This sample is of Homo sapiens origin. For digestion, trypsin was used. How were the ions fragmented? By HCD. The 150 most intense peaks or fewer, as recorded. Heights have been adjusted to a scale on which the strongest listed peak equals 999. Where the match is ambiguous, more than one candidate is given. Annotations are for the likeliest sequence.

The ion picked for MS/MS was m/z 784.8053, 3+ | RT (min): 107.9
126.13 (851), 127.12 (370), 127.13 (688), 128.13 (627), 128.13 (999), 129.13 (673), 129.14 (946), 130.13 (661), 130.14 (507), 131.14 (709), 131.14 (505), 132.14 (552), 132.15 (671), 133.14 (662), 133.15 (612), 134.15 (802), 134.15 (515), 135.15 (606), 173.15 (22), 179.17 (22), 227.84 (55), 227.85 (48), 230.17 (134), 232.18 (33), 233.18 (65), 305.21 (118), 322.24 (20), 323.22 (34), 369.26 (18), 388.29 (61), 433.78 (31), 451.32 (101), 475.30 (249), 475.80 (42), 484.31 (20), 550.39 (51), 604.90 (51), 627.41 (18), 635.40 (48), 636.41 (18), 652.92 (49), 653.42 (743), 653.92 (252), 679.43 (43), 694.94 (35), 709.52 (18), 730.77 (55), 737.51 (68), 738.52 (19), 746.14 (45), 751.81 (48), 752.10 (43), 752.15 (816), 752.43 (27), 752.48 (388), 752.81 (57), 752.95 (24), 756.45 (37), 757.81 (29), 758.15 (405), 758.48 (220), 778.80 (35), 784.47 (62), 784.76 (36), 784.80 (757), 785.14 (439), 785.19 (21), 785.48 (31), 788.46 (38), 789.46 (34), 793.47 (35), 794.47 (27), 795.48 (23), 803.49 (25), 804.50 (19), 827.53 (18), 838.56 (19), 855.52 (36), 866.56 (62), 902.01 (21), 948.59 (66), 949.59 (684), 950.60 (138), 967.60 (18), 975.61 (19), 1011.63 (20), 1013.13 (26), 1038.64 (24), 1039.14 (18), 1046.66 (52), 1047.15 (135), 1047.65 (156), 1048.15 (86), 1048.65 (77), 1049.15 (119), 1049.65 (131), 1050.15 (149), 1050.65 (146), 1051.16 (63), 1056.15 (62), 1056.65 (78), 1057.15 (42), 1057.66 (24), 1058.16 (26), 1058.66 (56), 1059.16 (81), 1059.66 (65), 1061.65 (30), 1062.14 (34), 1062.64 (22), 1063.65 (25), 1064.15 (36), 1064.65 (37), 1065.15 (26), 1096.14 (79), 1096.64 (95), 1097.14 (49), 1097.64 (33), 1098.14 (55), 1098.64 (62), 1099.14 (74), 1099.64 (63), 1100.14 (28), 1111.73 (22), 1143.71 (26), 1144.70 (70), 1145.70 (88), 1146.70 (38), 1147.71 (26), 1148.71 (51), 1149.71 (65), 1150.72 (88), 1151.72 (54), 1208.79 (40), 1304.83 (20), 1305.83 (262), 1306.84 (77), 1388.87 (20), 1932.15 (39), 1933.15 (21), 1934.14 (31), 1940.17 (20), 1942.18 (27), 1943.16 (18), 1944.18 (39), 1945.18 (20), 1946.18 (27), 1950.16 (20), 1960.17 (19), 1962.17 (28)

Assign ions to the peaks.
451.32	y1 +K(+304.21)
550.39	y2 +V
679.43	y3 +E
1111.73	y4 +K(+304.21)
1208.79	y5 +P
604.90	y5^2
1305.83	y6 +P
653.42	y6^2
737.51	b1 +(+304.21)-K(+304.21)
369.26	b1^2
866.56	b2 +E
433.78	b2^2
902.01	b7^2
1388.87	y7-H3PO4
694.94	y7-H3PO4^2
949.59	b3-H3PO4
475.30	b3-H3PO4^2
1046.66	b4-H3PO4
1143.71	b5-H3PO4
709.52	a1
838.56	a2
752.15	precursor-H3PO4^3
778.80	precursor-H2O^3
784.80	precursor^3
627.41	internal PPK(+304.21)
756.45	internal PPK(+304.21)E
855.52	internal PPK(+304.21)EV
305.21	whole tag
126.13	reporter
127.12	reporter
127.13	reporter
128.13	reporter
128.13	reporter
129.13	reporter
129.14	reporter
130.13	reporter
130.14	reporter
131.14	reporter
131.14	reporter
132.14	reporter
132.15	reporter
133.14	reporter
133.15	reporter
134.15	reporter
134.15	reporter
135.15	reporter
475.80	b3-H3PO4^2 M+1
653.92	y6^2 M+1
738.52	b1 M+1
752.48	precursor-H3PO4^3 M+1
752.81	precursor-H3PO4^3 M+2
785.14	precursor^3 M+1
785.48	precursor^3 M+2
950.60	b3-H3PO4 M+1
1306.84	y6 M+1

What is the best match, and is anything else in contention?
1. (+304.21)-K(+304.21)ET(+79.97)PPK(+304.21)EVK(+304.21) [0.99]

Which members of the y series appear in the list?
y1, y2, y3, y4, y5 and y6.

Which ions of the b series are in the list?
b1, b2 and b7.